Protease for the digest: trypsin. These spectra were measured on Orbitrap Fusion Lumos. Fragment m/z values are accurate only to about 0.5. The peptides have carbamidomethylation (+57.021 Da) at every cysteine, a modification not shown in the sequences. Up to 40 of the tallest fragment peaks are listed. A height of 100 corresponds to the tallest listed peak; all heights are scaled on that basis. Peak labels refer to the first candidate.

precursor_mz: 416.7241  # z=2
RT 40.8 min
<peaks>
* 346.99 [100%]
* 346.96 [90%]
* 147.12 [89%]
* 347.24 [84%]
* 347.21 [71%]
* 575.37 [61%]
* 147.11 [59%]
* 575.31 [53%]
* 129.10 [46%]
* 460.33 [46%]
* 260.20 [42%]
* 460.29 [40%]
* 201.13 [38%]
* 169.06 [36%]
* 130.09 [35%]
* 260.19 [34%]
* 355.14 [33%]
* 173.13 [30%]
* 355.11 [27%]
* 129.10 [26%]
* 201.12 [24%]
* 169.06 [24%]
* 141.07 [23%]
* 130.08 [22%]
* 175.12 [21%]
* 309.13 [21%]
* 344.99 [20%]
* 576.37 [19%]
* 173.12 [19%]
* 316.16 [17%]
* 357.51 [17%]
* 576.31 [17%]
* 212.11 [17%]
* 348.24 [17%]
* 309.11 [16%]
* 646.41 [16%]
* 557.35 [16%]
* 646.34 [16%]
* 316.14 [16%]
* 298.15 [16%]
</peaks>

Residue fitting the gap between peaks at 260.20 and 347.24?
Spacing 87.04 -> serine (S), residue mass 87.03.

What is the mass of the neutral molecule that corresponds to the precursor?
M = (m/z − 1.00728) × 2 = 831.434 Da.

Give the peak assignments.
129.10 -> y1-H2O | 147.12 -> y1 | 169.06 -> b2-H2O | 260.20 -> y2 | 347.24 -> y3 | 355.14 -> b4-H2O | 460.33 -> y4 | 557.35 -> y5-H2O | 575.37 -> y5 | 576.31 -> y5 iso1 | 646.41 -> y6

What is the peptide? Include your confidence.
EGADLSLK
Confidence in the match: firm, 99%

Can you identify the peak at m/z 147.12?
The peak at m/z 147.12 comes from y1, that is, the last residue (K), charge 1+.

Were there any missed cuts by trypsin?
No, none.

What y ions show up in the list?
y1, y2, y3, y4, y5 and y6.